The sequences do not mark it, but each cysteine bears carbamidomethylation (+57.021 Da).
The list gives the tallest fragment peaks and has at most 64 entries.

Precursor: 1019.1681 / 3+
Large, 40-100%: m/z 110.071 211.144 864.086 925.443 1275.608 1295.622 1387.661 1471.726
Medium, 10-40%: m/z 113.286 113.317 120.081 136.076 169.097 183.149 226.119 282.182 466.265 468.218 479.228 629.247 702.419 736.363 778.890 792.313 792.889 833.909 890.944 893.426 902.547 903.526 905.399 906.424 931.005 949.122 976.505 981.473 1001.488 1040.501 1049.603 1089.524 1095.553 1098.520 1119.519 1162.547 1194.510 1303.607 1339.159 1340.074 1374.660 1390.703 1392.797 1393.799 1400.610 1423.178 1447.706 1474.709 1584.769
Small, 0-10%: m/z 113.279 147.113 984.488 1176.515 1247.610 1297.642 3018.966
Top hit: LPAPSPGLQDGEVEGHPVWALIYYCMR (almost certain)
Modifications: only the fixed ones
Calculated monoisotopic mass: 3054.4732 Da
Mass error: +3.0 ppm
Share of listed intensity explained: 58%
Cleavages seen: 14 of 26
Observed mass: 3054.482 Da
Residues the ladder does not order: P4-S5, P6-D10, G11-E14, A20-L21, Y24-R27
Fragment ions:
1471.73: y11
1295.62: y22 2+
925.44: y24 3+
110.07: immonium H
1387.66: y24 2+
211.14: b2
1275.61: y9
1089.52: y8
792.89: b16 2+
905.40: y6
981.47: y26 3+
183.15: a2
282.18: b3
792.31: y5
736.36: y11 2+
1423.18: y25 2+
890.94: b18 2+
1447.71: b15
169.10: internal PA
1040.50: y17 2+
949.12: y25 3+
466.27: b5
1374.66: y10
136.08: immonium Y
629.25: y4
1584.77: b16
976.51: b10
1390.70: b14
Looks chimeric with: LEDGTEFDSSLPQNQPFVFSLGTGQVIK, charge 3, m/z 1018.51; its peaks: y1 147.11, y7 702.42, y10 1049.60, b11 1194.51, y13 1392.80

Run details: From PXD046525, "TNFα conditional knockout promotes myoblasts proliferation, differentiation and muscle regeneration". The sample was obtained from Mus musculus. Experimental condition: material: primary myoblasts; genotype: floxed control (Tnf flox); time: 2 days differentiation; extract: nuclear protein fraction. Protease for the digest: trypsin. Instrument: Orbitrap Exploris 480; fragmentation: HCD.